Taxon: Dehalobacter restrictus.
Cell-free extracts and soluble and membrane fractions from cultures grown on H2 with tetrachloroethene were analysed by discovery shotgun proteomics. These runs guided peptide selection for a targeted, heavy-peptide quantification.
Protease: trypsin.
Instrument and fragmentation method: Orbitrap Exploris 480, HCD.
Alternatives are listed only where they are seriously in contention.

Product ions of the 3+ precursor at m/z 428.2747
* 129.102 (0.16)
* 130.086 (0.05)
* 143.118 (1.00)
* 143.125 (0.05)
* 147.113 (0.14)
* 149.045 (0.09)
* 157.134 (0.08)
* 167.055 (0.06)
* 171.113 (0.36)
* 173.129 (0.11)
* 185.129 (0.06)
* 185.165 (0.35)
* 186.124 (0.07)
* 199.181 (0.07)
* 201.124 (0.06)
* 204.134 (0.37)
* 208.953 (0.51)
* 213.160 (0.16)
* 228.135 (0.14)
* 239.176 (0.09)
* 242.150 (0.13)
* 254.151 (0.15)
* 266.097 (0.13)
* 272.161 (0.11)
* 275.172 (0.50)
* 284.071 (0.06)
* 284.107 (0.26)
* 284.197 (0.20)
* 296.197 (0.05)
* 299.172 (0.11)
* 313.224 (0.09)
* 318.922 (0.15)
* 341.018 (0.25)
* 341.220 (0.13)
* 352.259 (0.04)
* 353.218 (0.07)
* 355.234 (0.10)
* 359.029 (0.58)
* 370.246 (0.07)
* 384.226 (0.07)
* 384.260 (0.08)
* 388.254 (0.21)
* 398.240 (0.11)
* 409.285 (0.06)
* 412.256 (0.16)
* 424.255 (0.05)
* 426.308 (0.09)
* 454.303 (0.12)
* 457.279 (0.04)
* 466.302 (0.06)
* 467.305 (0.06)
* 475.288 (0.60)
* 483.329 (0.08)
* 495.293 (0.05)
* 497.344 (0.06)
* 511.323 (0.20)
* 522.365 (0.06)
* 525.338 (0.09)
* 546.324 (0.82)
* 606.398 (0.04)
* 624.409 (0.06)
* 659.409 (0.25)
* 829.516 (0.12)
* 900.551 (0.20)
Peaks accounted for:
y1 +K 147.11
y2 +G 204.13
y3 +A 275.17
y4 +L 388.25
y5 +S 475.29
y6 +A 546.32
y7 +L 659.41
y9 +GL 829.52
y10 +A 900.55
b2 +GL 171.11
b3 +I 284.20
b5 +VA 454.30
b6 +G 511.32
b7 +L 624.41
y1-H2O 129.10
y1-NH3 130.09
y2-H2O 186.12
y4-H2O 370.25
y5-H2O 457.28
b7-H2O 606.40
a2 143.12
a5 426.31
a6 483.33
LA-CO internal 157.13
SL-CO internal 173.13
LA internal 185.13
IV-CO internal 185.17
SL internal 201.12
IV internal 213.16
VAG internal 228.14
AGL internal 242.15
LAS-H2O internal 254.15
LAS internal 272.16
IVAG internal 341.22
AGLL internal 355.23
Top candidate: GLIVAGLLASLAGK, probability 99%
PTMs: none; Theoretical neutral mass: 1281.8020 Da; Bonds covered: 12 of 13; Species: Dehalobacter restrictus